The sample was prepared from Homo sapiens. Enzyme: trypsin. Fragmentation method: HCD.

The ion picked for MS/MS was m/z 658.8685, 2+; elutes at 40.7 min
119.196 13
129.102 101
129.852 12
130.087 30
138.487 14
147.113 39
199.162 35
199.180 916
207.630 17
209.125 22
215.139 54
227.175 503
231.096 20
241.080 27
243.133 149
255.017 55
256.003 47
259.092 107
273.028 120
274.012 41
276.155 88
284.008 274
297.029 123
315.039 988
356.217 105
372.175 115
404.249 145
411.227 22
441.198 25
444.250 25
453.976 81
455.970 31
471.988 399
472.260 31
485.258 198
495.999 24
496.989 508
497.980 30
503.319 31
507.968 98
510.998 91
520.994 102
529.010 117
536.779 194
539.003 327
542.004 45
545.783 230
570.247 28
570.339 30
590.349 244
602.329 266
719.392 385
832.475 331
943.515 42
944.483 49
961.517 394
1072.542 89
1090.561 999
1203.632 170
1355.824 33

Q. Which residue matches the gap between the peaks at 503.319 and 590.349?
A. Here the gap is 87.030, a match for serine (S) with its residue mass of 87.032.

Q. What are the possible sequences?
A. ILEEIESVKEK
Posterior probability: 0.99
Alternative assignments: nothing close

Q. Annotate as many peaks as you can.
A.
- y1-H2O, 129.102
- y1-NH3, 130.087
- y1, 147.113
- a2, 199.180
- int(LE-CO), 215.139
- b2, 227.175
- int(EE-CO), 231.096
- int(EE-H2O), 241.080
- int(LE), 243.133
- int(EE), 259.092
- y2, 276.155
- b3, 356.217
- int(LEE), 372.175
- y3, 404.249
- y8-H2O²⁺, 472.260
- b4, 485.258
- y4, 503.319
- y9-H2O²⁺, 536.779
- y9²⁺, 545.783
- y5, 590.349
- y10²⁺, 602.329
- y6, 719.392
- y7, 832.475
- y8-H2O, 943.515
- y8-NH3, 944.483
- y8, 961.517
- y9-H2O, 1072.542
- y9, 1090.561

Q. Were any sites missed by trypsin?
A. After K9; 1 in total.

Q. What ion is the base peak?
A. m/z 1090.561, ion y9, the last 9 residues (EEIESVKEK), charge 1+.

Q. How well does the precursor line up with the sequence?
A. theoretical_mz=658.8690; error=-0.8 ppm.